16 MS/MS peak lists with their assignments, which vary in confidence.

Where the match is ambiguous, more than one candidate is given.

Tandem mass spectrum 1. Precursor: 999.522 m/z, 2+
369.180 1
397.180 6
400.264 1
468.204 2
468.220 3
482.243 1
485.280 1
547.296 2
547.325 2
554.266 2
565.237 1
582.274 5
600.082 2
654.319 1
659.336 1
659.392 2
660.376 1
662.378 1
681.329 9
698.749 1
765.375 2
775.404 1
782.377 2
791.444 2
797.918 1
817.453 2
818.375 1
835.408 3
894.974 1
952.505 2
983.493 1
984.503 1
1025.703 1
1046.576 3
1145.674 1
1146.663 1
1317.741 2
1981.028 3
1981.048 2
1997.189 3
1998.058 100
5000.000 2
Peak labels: 400.264 (y(4)+), 547.325 (y(5)+), 1046.576 (y(10)+), 1317.741 (y(13)+), 397.180 (b(4)+), 468.204 (b(5)+), 681.329 (b(7)+), 782.377 (b(8)+), 565.237 (b(6)-NH3+), 835.408 (b(9)-H2O+), 369.180 (a(4)+), 1998.058 (p+)
Proposed peptide: IN(-nh3)GEANVTAVNAAKDFGVPK, 0.35
Measured neutral mass: 1997.029 Da

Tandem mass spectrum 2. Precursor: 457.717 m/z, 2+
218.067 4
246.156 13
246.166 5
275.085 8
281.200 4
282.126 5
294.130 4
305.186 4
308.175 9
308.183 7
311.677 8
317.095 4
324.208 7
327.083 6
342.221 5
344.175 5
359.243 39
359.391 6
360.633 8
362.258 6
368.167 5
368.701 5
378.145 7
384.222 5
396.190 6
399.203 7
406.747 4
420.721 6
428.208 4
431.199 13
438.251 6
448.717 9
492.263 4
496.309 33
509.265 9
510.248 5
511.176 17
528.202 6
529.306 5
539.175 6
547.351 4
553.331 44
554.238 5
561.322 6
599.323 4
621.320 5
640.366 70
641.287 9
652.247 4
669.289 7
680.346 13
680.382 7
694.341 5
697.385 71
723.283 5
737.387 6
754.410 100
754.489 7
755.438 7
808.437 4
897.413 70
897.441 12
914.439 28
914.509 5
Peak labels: 246.156 (y(2)+), 359.243 (y(3)+), 496.309 (y(4)+), 553.331 (y(5)+), 640.366 (y(6)+), 697.385 (y(7)+), 754.410 (y(8)+), 218.067 (b(2)+), 275.085 (b(3)+), 669.289 (b(7)+), 342.221 (y(3)-NH3+), 311.677 (y(6)-H2O++), 737.387 (y(8)-NH3+), 368.701 (y(8)-H2O++), 448.717 (p-H2O++), 914.439 (p+), 282.126 (internal SGH), 308.175 (internal GHL)
Proposed peptide: C(cam)GGSGHLAR, 0.99
Explained intensity: 57% | Measured neutral mass: 913.419 Da

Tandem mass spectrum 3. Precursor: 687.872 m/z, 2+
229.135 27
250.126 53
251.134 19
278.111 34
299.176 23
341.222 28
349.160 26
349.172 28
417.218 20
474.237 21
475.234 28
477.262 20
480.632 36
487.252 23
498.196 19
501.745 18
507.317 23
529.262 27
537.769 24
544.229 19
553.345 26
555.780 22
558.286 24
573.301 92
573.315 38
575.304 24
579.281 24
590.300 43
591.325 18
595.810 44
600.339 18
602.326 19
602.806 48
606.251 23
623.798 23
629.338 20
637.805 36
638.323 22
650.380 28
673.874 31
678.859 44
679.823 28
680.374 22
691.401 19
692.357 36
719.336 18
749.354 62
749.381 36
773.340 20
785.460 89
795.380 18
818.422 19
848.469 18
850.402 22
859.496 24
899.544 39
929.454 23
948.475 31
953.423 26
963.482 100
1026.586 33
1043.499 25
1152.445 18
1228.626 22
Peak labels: 573.301 (y(7)+), 785.460 (y(9)+), 1026.586 (y(11)+), 278.111 (b(2)+), 590.300 (b(5)+), 1228.626 (b(13)+), 678.859 (p-H2O++)
Proposed peptide: (cam)-GYAQLVIGPAGSGK, 0.25
Measured neutral mass: 1373.729 Da

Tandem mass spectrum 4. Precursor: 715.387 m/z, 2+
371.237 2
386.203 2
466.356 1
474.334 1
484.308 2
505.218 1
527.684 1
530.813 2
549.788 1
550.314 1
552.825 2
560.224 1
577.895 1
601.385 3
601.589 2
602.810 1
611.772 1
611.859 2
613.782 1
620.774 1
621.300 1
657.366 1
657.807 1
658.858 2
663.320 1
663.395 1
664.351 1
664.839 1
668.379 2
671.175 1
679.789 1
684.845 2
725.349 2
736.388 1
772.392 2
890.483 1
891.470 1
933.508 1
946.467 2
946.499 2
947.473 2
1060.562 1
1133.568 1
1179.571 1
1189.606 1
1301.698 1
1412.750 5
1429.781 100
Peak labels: nothing assigned
Proposed peptide: no peptide assigned
Measured neutral mass: 1428.759 Da

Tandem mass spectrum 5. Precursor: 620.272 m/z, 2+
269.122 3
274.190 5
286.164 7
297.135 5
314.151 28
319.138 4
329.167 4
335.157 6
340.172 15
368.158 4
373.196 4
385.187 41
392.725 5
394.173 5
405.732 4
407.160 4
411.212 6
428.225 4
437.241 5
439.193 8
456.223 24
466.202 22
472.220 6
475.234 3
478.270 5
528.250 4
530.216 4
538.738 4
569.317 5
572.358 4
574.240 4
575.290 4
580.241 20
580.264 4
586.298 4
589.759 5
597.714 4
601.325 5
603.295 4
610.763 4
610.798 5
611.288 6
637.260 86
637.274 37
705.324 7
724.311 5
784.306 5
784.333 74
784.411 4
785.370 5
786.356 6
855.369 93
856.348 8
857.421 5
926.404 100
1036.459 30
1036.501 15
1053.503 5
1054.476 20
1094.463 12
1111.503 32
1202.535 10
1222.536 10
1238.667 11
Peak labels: 335.157 (y(2)+), 466.202 (y(3)+), 580.241 (y(4)+), 637.260 (y(5)+), 319.138 (y(5)++), 784.333 (y(6)+), 855.369 (y(7)+), 926.404 (y(8)+), 1054.476 (y(9)+), 1111.503 (y(10)+), 314.151 (b(3)+), 385.187 (b(4)+), 456.223 (b(5)+), 603.295 (b(6)+), 1094.463 (y(10)-NH3+), 368.158 (b(4)-NH3+), 439.193 (b(5)-NH3+)
Proposed peptide: (cam)-AGQAAFGNMC(cam)R, 0.70
Measured neutral mass: 1238.529 Da

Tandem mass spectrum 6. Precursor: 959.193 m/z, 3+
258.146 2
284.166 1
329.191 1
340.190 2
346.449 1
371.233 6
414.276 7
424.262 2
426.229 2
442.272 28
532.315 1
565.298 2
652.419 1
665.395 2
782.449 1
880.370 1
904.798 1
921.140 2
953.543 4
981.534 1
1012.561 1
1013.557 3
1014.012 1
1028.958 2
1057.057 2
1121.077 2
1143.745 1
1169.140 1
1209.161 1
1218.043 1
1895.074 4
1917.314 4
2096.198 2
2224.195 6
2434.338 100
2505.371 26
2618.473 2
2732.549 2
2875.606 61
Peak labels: nothing assigned
Proposed peptide: no peptide assigned
Measured neutral mass: 2874.557 Da

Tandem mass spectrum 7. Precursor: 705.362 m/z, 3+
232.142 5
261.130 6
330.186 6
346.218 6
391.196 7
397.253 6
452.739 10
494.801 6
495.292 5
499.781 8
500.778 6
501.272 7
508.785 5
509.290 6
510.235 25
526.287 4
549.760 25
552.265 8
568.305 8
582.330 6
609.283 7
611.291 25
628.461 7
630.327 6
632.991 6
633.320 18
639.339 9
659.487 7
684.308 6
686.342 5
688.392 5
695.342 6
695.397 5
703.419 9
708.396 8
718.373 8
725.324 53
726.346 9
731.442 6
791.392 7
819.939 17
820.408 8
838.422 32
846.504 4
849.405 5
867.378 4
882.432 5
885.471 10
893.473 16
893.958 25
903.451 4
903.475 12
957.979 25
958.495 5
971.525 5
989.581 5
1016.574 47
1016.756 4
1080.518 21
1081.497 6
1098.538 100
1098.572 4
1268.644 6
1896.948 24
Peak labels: 232.142 (y(2)+), 510.235 (y(4)+), 611.291 (y(5)+), 725.324 (y(6)+), 838.422 (y(7)+), 1098.538 (y(9)+), 549.760 (y(9)++), 1268.644 (y(11)+), 791.392 (y(13)++), 893.473 (y(15)++), 903.475 (b(8)+), 1016.574 (b(9)+), 508.785 (b(9)++), 695.397 (b(12)++), 820.408 (y(7)-H2O+), 1080.518 (y(9)-H2O+), 1081.497 (y(9)-NH3+), 718.373 (y(12)-H2O++), 1896.948 (y(16)-NH3+), 885.471 (b(8)-H2O+), 499.781 (b(9)-H2O++), 630.327 (b(11)-NH3++), 509.290 (b(9)++ M+1)
Proposed peptide: SIQFGQK(cam)GIPYLNTYDGR, 0.20 / (cam)-SIQFGQKGIPYLNTYDGR, 0.15
Positional isomers that this scan does not fully resolve.
Measured neutral mass: 2113.064 Da

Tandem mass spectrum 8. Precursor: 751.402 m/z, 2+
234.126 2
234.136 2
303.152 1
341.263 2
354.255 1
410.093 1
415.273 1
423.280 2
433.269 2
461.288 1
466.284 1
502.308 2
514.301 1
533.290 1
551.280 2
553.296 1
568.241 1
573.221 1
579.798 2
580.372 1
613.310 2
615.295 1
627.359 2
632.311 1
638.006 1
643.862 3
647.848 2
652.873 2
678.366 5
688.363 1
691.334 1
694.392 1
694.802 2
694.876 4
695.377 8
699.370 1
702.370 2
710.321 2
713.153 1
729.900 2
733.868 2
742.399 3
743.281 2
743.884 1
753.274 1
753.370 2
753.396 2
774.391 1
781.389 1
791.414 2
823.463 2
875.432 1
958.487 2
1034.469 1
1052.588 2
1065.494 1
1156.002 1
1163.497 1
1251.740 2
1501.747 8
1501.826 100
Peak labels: 694.392 (b(6)+), 461.288 (y(3)-H2O+), 742.399 (p-H2O++)
Proposed peptide: LHSIKDEEAK(cam)FK, 0.25
Measured neutral mass: 1500.789 Da

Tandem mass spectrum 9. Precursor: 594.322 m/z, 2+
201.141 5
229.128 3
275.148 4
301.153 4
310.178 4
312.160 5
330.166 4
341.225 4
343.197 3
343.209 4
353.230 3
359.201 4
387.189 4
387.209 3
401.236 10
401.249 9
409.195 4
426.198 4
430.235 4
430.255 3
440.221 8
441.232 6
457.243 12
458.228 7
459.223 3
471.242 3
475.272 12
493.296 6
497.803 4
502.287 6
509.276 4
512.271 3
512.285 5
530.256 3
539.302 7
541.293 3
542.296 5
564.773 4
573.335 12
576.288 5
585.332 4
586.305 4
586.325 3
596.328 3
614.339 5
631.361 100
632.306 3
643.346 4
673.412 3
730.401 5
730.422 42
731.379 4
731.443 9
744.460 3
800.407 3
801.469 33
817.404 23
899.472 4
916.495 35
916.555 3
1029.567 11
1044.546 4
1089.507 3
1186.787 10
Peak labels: 475.272 (y(3)+), 631.361 (y(5)+), 730.422 (y(6)+), 801.469 (y(7)+), 401.236 (y(7)++), 916.495 (y(8)+), 1029.567 (y(9)+), 387.189 (b(4)+), 458.228 (b(5)+), 457.243 (y(3)-H2O+), 614.339 (y(5)-NH3+), 899.472 (y(8)-NH3+), 440.221 (b(5)-H2O+), 441.232 (b(9)-NH3++), 430.235 (a(5)+), 585.332 (p-H2O++), 301.153 (internal K(cam)D), 312.160 (internal TLD-H2O), 330.166 (internal TLD)
Proposed peptide: GTLDAVGVK(cam)DR, 0.55 / GTLDAVGVKD(cam)R, 0.20
Positional isomers that this scan does not fully resolve.
Measured neutral mass: 1186.629 Da

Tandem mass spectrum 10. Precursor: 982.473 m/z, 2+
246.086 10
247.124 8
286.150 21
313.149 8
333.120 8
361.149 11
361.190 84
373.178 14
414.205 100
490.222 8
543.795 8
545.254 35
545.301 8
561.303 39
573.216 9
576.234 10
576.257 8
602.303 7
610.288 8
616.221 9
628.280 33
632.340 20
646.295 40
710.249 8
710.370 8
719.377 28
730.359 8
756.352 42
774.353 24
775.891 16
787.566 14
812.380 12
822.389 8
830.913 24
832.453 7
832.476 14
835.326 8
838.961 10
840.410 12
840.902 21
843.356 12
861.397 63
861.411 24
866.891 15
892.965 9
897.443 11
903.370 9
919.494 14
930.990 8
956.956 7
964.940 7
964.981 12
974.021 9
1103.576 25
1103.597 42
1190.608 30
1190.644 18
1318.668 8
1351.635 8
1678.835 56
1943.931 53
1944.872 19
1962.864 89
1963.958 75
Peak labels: 1190.608 (y(12)+), 1318.668 (y(13)+), 710.370 (y(14)++), 775.891 (y(15)++), 1678.835 (y(16)+), 414.205 (b(3)+), 545.254 (b(4)+), 646.295 (b(5)+), 774.353 (b(6)+), 830.913 (y(16)-H2O++), 628.280 (b(5)-H2O+), 756.352 (b(6)-H2O+), 1963.958 (p+), 373.178 (internal TPSS)
Proposed peptide: (cam)-DIQMTQTPSSLSASLGDR, 0.40
Measured neutral mass: 1962.931 Da

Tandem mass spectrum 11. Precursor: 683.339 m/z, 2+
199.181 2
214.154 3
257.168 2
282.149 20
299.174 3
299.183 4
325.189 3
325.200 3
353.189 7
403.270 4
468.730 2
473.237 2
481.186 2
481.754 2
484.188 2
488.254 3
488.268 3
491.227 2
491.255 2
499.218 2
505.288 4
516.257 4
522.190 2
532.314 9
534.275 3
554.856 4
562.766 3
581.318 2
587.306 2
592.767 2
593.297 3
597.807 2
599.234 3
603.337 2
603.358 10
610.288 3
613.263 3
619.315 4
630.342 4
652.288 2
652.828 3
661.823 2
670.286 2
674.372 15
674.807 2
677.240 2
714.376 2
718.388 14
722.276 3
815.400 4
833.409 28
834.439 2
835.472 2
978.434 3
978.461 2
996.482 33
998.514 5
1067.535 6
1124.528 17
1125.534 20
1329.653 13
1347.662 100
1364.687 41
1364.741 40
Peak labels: 403.270 (y(3)+), 532.314 (y(4)+), 603.358 (y(5)+), 718.388 (y(6)+), 833.409 (y(7)+), 996.482 (y(8)+), 1124.528 (y(10)+), 562.766 (y(10)++), 619.315 (y(11)++), 299.174 (b(3)+), 610.288 (b(11)++), 815.400 (y(7)-H2O+), 978.461 (y(8)-H2O+), 282.149 (b(3)-NH3+), 353.189 (b(4)-NH3+), 516.257 (b(5)-NH3+), 214.154 (a(2)+), 1125.534 (y(10)+ M+1)
Proposed peptide: QIGAYDDAEK(cam)AK, 0.70
Measured neutral mass: 1364.663 Da

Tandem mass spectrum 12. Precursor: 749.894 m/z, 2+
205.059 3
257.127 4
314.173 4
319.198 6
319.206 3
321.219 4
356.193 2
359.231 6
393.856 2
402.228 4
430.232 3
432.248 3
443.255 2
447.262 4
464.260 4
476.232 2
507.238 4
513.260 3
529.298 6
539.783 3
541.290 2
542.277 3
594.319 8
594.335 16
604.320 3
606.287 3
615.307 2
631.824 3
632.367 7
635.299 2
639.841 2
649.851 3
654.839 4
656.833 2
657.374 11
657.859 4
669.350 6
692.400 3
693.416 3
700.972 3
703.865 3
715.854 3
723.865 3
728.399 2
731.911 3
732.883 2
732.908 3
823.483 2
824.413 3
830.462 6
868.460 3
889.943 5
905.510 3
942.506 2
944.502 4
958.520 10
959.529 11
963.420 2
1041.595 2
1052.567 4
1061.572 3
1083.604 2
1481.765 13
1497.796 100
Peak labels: 319.198 (y(3)+), 447.262 (y(4)+), 594.335 (y(5)+), 830.462 (y(7)+), 958.520 (y(8)+), 529.298 (y(9)++), 430.232 (y(4)-NH3+), 959.529 (y(8)+ M+1)
Proposed peptide: GQQQVQHVFQTAK, 0.90
Explained intensity: 18% | Organism: Arabidopsis thaliana | Measured neutral mass: 1497.773 Da

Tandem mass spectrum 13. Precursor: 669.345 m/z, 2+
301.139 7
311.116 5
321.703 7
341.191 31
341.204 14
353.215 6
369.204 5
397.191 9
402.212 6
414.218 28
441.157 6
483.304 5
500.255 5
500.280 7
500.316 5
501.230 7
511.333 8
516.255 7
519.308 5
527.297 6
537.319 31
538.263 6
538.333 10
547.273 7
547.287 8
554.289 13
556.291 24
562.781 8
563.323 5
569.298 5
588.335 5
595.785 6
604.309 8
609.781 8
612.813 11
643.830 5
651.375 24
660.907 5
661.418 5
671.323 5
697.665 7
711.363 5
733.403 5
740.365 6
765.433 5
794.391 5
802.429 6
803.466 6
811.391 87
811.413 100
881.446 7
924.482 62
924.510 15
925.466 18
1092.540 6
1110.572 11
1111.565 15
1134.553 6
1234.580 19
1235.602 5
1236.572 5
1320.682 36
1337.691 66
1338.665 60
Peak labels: 341.191 (y(2)+), 537.319 (y(4)+), 651.375 (y(5)+), 811.391 (y(6)+), 924.482 (y(7)+), 1110.572 (y(8)+), 612.813 (y(9)++), 414.218 (b(3)+), 527.297 (b(4)+), 519.308 (y(4)-H2O+), 547.273 (y(8)-NH3++), 397.191 (b(3)-NH3+), 1337.691 (p+)
Proposed peptide: INWIC(cam)NPVH(cam)K, 0.60 / INWIC(cam)NPVHK(cam), 0.10
Positional isomers that this scan does not fully resolve.
Measured neutral mass: 1336.675 Da

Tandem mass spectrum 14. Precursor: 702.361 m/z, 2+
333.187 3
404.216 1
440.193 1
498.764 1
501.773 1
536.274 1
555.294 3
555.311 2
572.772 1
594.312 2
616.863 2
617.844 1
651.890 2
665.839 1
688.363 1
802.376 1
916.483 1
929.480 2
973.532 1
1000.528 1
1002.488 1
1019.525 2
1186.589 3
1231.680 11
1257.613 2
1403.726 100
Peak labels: 333.187 (y(3)+), 404.216 (y(4)+), 1019.525 (y(10)+), 1231.680 (y(12)+), 929.480 (b(9)+), 1000.528 (b(10)+), 536.274 (b(11)++), 1186.589 (b(12)+), 1257.613 (b(13)+), 1002.488 (y(10)-NH3+), 1403.726 (p+)
Proposed peptide: GDVIGTRTEAADAK, 0.99
Explained intensity: 84% | Measured neutral mass: 1402.707 Da

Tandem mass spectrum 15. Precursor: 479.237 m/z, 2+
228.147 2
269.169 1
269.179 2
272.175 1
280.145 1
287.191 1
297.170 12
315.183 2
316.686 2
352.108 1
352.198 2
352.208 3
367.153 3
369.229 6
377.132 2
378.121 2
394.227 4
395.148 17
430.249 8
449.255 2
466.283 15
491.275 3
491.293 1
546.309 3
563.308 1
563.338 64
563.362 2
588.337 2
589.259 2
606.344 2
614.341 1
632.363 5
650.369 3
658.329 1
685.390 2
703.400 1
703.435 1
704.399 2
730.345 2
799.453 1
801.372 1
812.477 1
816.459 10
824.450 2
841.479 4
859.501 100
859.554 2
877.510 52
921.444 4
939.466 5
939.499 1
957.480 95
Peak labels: 272.175 (y(2)+), 369.229 (y(3)+), 466.283 (y(4)+), 563.338 (y(5)+), 228.147 (b(2)+), 395.148 (b(3)+), 589.259 (b(5)+), 352.198 (y(3)-NH3+), 449.255 (y(4)-NH3+), 546.309 (y(5)-NH3+), 632.363 (y(6)-H3PO4+), 316.686 (y(6)-H3PO4++), 297.170 (b(3)-H3PO4+), 378.121 (b(3)-NH3+), 394.227 (b(4)-H3PO4+), 491.275 (b(5)-H3PO4+), 588.337 (b(6)-H3PO4+), 685.390 (b(7)-H3PO4+), 367.153 (a(3)+), 430.249 (p-H3PO4++), 957.480 (p+)
Proposed peptide: ARS(ph)PPPPR, 0.99
Explained intensity: 54% | Measured neutral mass: 956.459 Da

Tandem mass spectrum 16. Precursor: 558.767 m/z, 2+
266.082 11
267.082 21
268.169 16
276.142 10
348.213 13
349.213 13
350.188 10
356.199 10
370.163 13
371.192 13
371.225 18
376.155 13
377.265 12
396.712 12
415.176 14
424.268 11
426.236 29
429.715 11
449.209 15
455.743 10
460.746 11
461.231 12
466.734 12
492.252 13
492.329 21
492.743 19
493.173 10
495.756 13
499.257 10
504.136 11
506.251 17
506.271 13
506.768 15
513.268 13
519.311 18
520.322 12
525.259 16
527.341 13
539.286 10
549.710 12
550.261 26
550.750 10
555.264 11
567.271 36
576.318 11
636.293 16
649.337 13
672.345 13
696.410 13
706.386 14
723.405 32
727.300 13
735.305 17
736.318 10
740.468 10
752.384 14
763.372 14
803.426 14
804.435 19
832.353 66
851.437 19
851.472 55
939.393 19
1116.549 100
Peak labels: 266.082 (y(2)+), 735.305 (y(6)+), 832.353 (y(7)+), 519.311 (b(4)+), 723.405 (b(6)+), 851.472 (b(7)+), 426.236 (b(7)++), 506.251 (b(8)++), 268.169 (b(2)-NH3+), 706.386 (b(6)-NH3+), 550.261 (p-NH3++), 567.271 (internal PHGFQ)
Proposed peptide: (cam)-KVPHGFQC(cam)S, 0.45 / K(cam)VPHGFQC(cam)S, 0.25
Positional isomers that this scan does not fully resolve.
Measured neutral mass: 1115.519 Da

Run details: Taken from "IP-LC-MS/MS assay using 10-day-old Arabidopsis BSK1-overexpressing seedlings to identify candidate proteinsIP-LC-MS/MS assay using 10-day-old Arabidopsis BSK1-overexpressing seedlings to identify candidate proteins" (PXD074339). The biological material was derived from Arabidopsis thaliana. The study seeks proteins that interact with the kinase BSK1 in Arabidopsis. The sample: material: seedlings; time: 10 days; extract: anti-GFP immunoprecipitation. The proteins had been digested by trypsin. Spectra from timsTOF Pro, fragmentation method CID.